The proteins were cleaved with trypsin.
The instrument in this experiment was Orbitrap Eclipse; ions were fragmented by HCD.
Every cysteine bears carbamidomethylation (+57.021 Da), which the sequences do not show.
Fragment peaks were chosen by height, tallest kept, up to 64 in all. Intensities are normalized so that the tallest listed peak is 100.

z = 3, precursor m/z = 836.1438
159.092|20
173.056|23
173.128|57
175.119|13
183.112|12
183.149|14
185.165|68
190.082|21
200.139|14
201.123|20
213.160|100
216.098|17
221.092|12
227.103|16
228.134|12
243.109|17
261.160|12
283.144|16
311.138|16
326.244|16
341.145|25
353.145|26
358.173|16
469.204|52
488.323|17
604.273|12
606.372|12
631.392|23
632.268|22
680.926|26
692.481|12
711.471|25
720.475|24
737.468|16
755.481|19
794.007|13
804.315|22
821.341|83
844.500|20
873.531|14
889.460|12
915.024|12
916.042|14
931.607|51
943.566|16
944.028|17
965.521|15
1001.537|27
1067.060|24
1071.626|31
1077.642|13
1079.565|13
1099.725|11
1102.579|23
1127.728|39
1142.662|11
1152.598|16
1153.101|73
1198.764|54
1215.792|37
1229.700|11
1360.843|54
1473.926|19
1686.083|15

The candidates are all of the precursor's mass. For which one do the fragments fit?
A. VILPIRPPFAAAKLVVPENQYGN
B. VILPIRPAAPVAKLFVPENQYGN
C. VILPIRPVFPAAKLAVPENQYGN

B. How many b and y ions does each candidate match? 9 for A, 13 for B and 9 for C.

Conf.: very high
Peak assignments:
* 190.082 = y2+
* 353.145 = y3+
* 821.341 = y7+
* 213.160 = b2+
* 326.244 = b3+
* 692.481 = b6+
* 931.607 = b9+
* 1127.728 = b11+
* 1198.764 = b12+
* 720.475 = b14++
* 794.007 = b15++
* 1686.083 = b16+
* 1077.642 = b20++
* 173.056 = y2-NH3+
* 804.315 = y7-NH3+
* 711.471 = b14-H2O++
* 185.165 = a2+
* 341.145 = internal PEN
* 469.204 = internal PENQ
* 488.323 = internal KLFV
* 606.372 = internal PIRPAA
* 632.268 = internal PENQY